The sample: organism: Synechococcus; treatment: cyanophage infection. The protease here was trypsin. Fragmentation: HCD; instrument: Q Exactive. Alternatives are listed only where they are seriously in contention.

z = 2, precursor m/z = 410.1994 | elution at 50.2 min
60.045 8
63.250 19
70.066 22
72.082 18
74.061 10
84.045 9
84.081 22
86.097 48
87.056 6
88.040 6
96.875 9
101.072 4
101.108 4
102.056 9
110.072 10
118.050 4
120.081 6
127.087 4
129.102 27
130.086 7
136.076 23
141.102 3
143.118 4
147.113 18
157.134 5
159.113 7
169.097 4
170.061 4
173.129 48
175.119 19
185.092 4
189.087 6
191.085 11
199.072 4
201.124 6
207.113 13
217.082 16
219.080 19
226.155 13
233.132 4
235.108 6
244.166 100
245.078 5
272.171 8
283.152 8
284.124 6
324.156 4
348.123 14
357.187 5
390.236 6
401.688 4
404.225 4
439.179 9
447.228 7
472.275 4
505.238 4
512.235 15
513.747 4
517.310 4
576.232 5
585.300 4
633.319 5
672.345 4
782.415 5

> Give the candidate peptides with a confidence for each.
1. M[+15.9949]AEIDPK - very strong

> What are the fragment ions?
147.113	y1
244.166	y2
472.275	y4
219.080	b2
348.123	b3
576.232	b5
129.102	y1-H2O
130.086	y1-NH3
226.155	y2-H2O
284.124	b3-CH4SO
512.235	b5-CH4SO
191.085	a2
401.688	parent-NH3^2+
70.066	imm. P
84.045	imm. E-H2O
84.081	imm. K-NH3
86.097	imm. L/I
88.040	imm. D
101.108	imm. K
102.056	imm. E

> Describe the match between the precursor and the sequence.
Using the theoretical m/z of 410.1995, one obtains an error of -0.2 ppm.

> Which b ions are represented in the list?
b2, b3 and b5.